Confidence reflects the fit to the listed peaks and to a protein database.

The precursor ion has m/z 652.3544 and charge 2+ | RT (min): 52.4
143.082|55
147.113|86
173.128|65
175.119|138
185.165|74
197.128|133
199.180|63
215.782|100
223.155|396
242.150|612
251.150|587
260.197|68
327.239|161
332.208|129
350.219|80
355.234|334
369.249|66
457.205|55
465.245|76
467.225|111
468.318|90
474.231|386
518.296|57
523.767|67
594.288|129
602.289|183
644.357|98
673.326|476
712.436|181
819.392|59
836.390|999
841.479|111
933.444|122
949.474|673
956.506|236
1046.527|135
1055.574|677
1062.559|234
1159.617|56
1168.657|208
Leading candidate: AAVILYAQPSDR
Certainty: almost certain
Mods: none
Molecular formula: C58H94N16O18
Calculated monoisotopic mass: 1302.6932 Da
Matched intensity: 51%
Bond coverage: 8 of 11
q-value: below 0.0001
Source protein: C1QTNF6 protein (C1QTNF6, A7E2Z1)
Stretches of unproven order: P9-D11
Ions assigned: 836.390 = y7, 949.474 = y8, 242.150 = b3, 673.326 = y6, 474.231 = y4, 355.234 = b4, 1062.559 = y9, 602.289 = y5, 327.239 = a4, 175.119 = y1, 468.318 = b5, 457.205 = y4-NH3, 143.082 = b2

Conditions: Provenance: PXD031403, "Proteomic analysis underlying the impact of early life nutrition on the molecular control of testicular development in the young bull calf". Sampled organism(s): Bos taurus. Holstein bull calves were fed a high or moderate plane of nutrition for the first 12 weeks of life. Testes parenchyma proteomes were compared to see how early life nutrition affects testicular development. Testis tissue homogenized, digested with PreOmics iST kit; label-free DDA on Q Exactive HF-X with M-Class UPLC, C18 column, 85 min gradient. Recorded for this sample: material: testes parenchyma. Enzyme used for proteolysis: trypsin. Fragmentation mode: HCD.